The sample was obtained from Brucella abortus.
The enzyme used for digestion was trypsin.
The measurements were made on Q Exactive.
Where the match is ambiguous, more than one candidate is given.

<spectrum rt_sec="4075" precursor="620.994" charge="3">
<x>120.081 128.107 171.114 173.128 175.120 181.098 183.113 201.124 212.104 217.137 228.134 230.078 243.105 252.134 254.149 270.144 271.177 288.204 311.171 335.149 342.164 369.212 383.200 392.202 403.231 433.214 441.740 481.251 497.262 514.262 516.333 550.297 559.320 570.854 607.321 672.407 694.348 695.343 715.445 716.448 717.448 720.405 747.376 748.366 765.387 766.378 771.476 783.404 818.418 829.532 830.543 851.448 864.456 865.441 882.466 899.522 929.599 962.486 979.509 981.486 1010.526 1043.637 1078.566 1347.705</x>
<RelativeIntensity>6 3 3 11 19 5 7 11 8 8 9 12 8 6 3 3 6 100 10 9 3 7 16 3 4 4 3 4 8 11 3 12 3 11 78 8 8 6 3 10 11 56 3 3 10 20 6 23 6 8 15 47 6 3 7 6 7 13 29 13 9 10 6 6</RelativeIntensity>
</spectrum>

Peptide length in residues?
It contains 18 residues.

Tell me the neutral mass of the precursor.
Applying (m/z − 1.00728) × 3 yields 1859.960 Da.

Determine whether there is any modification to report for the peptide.
No, none.

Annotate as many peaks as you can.
| m/z | ion |
|---|---|
| 175.120 | y1 |
| 288.204 | y2 |
| 403.231 | y3 |
| 550.297 | y4 |
| 607.321 | y5 |
| 720.405 | y6 |
| 851.448 | y7 |
| 979.509 | y8 |
| 1078.566 | y9 |
| 1347.705 | y12 |
| 201.124 | b2 |
| 514.262 | b6 |
| 783.404 | b9 |
| 882.466 | b10 |
| 1010.526 | b11 |
| 271.177 | y2-NH3 |
| 962.486 | y8-NH3 |
| 481.251 | y8-H2O++ |
| 183.113 | b2-H2O |
| 254.149 | b3-H2O |
| 311.171 | b4-H2O |
| 694.348 | b8-H2O |
| 695.343 | b8-NH3 |
| 765.387 | b9-H2O |
| 766.378 | b9-NH3 |
| 864.456 | b10-H2O |
| 865.441 | b10-NH3 |
| 173.128 | a2 |
| 171.114 | int. AV |
| 228.134 | int. VQ |
| 252.134 | int. APT-H2O |
| 270.144 | int. APT |
| 369.212 | int. PTAV |
| 120.081 | Imm-F |

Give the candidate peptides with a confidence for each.
VTAGNAPTAVQMLGFDIR (confidence 99%)

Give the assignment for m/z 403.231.
m/z 403.231 corresponds to y3, i.e. the last 3 residues (DIR), charge 1+.

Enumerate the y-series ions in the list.
y1, y2, y3, y4, y5, y6, y7, y8, y9 and y12.

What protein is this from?
Probable sugar-binding periplasmic protein (BruAb2_0537, O06875), residues 83 to 100.

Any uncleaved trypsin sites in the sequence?
None were missed.